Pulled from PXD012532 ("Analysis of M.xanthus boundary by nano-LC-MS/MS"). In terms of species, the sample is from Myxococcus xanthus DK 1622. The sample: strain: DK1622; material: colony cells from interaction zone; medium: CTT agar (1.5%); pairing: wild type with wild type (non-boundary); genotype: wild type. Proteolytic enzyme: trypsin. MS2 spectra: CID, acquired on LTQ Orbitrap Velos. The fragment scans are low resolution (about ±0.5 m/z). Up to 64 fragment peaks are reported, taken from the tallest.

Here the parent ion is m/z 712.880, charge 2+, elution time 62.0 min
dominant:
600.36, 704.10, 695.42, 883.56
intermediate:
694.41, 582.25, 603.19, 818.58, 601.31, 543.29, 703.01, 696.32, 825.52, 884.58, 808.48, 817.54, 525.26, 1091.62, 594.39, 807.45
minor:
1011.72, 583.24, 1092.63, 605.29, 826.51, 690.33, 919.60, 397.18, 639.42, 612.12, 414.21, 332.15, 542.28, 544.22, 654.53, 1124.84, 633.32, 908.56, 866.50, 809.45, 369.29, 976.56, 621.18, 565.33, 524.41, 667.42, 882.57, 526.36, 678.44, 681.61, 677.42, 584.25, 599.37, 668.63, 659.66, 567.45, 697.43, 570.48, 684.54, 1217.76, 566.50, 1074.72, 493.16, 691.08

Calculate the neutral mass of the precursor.
1423.745 Da = 2 × (m/z − 1.00728).

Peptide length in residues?
15 residues in total.

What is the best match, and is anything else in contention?
QGDLQGLIGPNGAGK
Confidence in the match: firm, 99%
Alternative assignments: none

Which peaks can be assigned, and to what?
332.15,y4
397.18,b4-NH3
414.21,b4
524.41,b5-H2O
525.26,b5-NH3
542.28,b5
543.29,y6
544.22,y6 M+1
582.25,b6-NH3
583.24,b6-NH3 M+1
599.37,b6
600.36,y7
601.31,y7 M+1
694.41,b7-H2O
695.42,b7-NH3
696.32,b7-NH3 M+1
704.10,precursor-H2O²⁺
807.45,b8-H2O
808.48,b8-NH3
825.52,b8
866.50,y10-NH3
882.57,b9
883.56,y10
884.58,y10 M+1
1011.72,y11

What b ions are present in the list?
b4, b5, b6, b8 and b9.

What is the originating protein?
Branched chain amino acid ABC transporter, ATP-binding protein (livG, Q1CXU4), residues 41 to 55.

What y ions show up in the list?
y4, y6, y7, y10 and y11.